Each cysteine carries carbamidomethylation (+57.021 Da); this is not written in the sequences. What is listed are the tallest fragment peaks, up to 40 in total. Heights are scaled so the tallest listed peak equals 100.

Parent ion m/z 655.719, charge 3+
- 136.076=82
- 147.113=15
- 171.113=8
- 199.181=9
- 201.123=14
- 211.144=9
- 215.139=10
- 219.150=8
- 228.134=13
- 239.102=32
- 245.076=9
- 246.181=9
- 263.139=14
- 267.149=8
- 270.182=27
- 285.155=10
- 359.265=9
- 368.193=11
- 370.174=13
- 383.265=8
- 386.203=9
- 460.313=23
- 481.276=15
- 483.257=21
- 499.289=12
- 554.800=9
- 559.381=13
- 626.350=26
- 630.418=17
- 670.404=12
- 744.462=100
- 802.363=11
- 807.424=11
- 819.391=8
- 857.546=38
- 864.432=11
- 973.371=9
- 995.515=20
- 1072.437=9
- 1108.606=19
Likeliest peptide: VGLLDQPGTNLINAVTLVK (high)
Molecular formula: C88H153N23O27; Theoretical neutral mass: 1964.1306 Da; Intensity explained: 61%; Bonds covered: 12 of 18; Source protein: D-3-phosphoglycerate dehydrogenase (NEMVEDRAFT_v1g170150, A7SFV8); Protein positions: 376-394; Species: Nematostella vectensis; Specificity: one end was not made by the enzyme; Order not fixed by the main ion series: V1-L3, D5-Q6, P7-N10
Peaks accounted for: 147.113 [y(1)]; 171.113 [internal GL]; 201.123 [internal VT]; 215.139 [internal TL]; 228.134 [internal NL]; 246.181 [y(2)]; 270.182 [b(3)]; 285.155 [internal NAV]; 359.265 [y(3)]; 370.174 [internal PGTN]; 383.265 [b(4)]; 386.203 [internal GTNL]; 460.313 [y(4)]; 483.257 [internal PGTNL]; 559.381 [y(5)]; 626.350 [b(6)]; 630.418 [y(6)]; 670.404 [y(13)^2]; 744.462 [y(7)]; 857.546 [y(8)]; 995.515 [b(10)]; 1108.606 [b(11)]

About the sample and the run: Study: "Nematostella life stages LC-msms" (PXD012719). The sample was sourced from Nematostella vectensis. Digestion enzyme: trypsin. Tandem mass spectra were obtained on Q Exactive by means of HCD fragmentation.